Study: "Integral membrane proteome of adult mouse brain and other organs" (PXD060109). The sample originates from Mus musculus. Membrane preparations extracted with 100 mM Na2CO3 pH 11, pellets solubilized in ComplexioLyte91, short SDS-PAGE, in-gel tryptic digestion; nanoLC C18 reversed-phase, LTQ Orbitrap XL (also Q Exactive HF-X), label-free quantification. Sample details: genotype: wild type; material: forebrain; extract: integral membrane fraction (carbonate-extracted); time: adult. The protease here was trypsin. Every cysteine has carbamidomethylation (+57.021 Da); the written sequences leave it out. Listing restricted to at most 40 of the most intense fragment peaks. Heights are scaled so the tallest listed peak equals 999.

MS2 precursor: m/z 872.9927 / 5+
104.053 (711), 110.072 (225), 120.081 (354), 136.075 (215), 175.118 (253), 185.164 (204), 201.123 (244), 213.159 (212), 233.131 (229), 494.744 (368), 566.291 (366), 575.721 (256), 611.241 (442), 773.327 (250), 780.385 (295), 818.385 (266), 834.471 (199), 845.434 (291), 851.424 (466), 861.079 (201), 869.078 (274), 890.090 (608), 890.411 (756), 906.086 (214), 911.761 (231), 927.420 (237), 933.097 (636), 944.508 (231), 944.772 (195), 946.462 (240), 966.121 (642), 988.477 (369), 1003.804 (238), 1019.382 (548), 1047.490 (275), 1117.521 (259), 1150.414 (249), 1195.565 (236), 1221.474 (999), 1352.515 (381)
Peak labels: 175.12 y1 +R, 566.29 y4 +YVE, 780.39 y6 +VD, 851.42 y7 +A, 988.48 y8 +H, 494.74 y8^2+, 1117.52 y9 +E, 946.46 y15^2+, 818.39 y20^3+, 861.08 y21^3+ +Q, 890.09 y22^3+ +S, 933.10 y23^3+ +E, 966.12 y24^3+ +V, 1003.80 y25^3+ +L, 1047.49 y26^3+ +M, 773.33 b6, 1019.38 b8 +MD, 1150.41 b9 +M, 575.72 b9^2+, 1221.47 b10 +A, 611.24 b10^2+, 1352.52 b11 +M, 185.16 LV-CO internal, 213.16 LV internal, 104.05 immonium M, 110.07 immonium H, 120.08 immonium F, 136.08 immonium Y
Potential peptides:
#1 ELHDMFMDMAMLVESQGEM(+15.99)IDRIEYNVEHAVDYVER: highly likely, 85%
#2 ELHDMFMDMAM(+15.99)LVESQGEMIDRIEYNVEHAVDYVER: less likely, 5%
Localization is not certain.
Molecular formula: C186H286N48O63S5 | Theoretical neutral mass: 4359.9255 Da | Error: +0.4 ppm | Backbone bonds with an ion: 17 of 35 | Protein match: Syntaxin-1A (Stx1a, O35526) | Position in protein: 211-246 | Species: Mus musculus | Measured neutral mass: 4359.927 Da